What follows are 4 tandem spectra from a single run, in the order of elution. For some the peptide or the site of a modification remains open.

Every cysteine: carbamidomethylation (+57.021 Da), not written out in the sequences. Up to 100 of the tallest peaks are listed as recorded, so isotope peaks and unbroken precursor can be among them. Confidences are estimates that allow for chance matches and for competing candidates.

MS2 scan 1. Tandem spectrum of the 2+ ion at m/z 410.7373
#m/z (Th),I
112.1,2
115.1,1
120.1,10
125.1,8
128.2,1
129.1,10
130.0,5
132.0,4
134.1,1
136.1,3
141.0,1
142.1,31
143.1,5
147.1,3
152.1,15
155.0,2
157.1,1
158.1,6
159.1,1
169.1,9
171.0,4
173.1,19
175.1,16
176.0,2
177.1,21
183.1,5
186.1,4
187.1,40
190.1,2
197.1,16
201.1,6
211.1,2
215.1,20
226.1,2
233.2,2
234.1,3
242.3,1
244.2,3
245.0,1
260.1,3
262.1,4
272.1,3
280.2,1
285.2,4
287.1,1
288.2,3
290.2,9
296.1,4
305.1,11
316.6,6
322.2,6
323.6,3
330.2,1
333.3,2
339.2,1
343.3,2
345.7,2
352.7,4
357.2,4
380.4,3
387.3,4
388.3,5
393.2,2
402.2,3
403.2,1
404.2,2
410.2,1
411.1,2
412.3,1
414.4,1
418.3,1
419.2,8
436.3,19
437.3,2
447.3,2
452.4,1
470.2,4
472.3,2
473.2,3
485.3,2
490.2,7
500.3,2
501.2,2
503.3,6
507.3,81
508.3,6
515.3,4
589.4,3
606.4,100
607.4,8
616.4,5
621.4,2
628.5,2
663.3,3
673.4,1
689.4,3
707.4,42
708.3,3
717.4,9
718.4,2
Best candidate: LTVANFR, 98%
Share of listed intensity explained: 57%
Cleavages seen: 6 of 6
Source protein: Translocation/assembly module TamB domain-containing protein (N4G62_08225, A0ABU5LPZ6)
Marked peaks:
175.1: y1
322.2: y2
436.3: y3
507.3: y4
606.4: y5
707.4: y6
215.1: b2
158.1: y1-NH3
305.1: y2-NH3
419.2: y3-NH3
490.2: y4-NH3
589.4: y5-NH3
689.4: y6-H2O
197.1: b2-H2O
296.1: b3-H2O
187.1: a2
120.1: imm(F)
437.3: y3 13C
508.3: y4 13C
607.4: y5 13C
708.3: y6 13C

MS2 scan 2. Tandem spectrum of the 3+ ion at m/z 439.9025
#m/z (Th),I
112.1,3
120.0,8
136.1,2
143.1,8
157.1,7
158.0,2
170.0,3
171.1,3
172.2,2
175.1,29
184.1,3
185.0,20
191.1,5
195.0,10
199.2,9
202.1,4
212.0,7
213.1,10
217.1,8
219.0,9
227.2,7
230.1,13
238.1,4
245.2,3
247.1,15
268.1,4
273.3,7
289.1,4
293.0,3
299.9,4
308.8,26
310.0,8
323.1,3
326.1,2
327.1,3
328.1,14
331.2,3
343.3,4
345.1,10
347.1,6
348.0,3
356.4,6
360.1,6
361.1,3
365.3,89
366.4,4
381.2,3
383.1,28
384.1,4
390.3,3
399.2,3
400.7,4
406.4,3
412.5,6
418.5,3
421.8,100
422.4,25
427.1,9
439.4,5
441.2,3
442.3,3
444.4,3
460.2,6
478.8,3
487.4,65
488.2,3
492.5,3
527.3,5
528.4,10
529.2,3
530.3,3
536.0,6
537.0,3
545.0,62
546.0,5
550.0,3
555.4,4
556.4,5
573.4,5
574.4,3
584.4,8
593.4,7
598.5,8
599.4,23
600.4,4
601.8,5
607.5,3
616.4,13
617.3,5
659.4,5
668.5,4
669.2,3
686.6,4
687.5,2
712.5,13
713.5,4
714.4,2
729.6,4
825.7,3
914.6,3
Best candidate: DNDMLLATLRR, 99%
Share of listed intensity explained: 54%
Cleavages seen: 8 of 10
Marked peaks:
175.1: y1
331.2: y2
444.4: y3
616.4: y5
308.8: y5++
365.3: y6++
421.8: y7++
487.4: y8++
545.0: y9++
230.1: b2
345.1: b3
527.3: y4-H2O
528.4: y4-NH3
599.4: y5-NH3
212.0: b2-H2O
213.1: b2-NH3
327.1: b3-H2O
328.1: b3-NH3
202.1: a2
529.2: y4-NH3 13C
600.4: y5-NH3 13C
617.3: y5 13C

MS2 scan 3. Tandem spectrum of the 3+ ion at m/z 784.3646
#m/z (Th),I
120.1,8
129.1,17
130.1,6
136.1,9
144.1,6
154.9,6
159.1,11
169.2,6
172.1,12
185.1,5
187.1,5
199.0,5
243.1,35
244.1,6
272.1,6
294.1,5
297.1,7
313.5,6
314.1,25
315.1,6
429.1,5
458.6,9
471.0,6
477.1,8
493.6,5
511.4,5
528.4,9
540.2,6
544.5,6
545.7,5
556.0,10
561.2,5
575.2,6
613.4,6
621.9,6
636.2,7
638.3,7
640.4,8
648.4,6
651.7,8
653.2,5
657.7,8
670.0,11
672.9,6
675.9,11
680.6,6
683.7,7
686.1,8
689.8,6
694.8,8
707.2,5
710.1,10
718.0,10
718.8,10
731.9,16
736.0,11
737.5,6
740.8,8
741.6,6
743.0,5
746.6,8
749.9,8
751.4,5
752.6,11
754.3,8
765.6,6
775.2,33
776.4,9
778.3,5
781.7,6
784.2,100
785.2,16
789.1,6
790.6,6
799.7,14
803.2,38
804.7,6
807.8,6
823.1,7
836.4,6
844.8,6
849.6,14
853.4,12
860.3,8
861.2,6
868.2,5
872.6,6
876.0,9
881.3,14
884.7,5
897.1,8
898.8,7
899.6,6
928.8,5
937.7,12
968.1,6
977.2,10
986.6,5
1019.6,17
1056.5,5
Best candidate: none found

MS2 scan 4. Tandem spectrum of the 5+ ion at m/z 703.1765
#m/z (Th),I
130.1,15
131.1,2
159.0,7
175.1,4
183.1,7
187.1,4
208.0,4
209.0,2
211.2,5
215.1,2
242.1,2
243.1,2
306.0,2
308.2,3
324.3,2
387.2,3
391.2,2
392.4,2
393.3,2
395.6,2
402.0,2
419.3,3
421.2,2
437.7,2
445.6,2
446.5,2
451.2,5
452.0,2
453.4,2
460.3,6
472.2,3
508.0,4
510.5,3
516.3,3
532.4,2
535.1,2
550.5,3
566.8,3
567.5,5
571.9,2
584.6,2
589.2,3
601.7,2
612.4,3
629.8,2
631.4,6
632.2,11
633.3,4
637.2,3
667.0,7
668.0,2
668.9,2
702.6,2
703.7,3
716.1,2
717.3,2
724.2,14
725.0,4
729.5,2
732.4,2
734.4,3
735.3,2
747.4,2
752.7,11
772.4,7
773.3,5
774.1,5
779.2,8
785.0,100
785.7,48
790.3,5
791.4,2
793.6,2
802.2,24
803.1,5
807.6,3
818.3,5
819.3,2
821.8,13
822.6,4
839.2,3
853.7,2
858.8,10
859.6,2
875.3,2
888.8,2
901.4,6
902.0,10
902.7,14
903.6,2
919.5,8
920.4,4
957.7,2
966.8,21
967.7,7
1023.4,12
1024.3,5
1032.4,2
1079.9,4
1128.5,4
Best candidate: no peptide assigned

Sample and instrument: Species listed for the study: Rhizobium sp. Leaf68 and Sphingomonas sp. Leaf257. Cell pellets lysed in urea with sonication, reduced, alkylated, trypsin digested, C18 desalted; analysed by nanoUPLC on Orbitrap Fusion Tribrid, 3% ACN/0.1% FA resolubilization. Protease for the digest: trypsin. The spectra come from Orbitrap Fusion, and fragmentation was by HCD. Fragment tolerance: 0.5 m/z.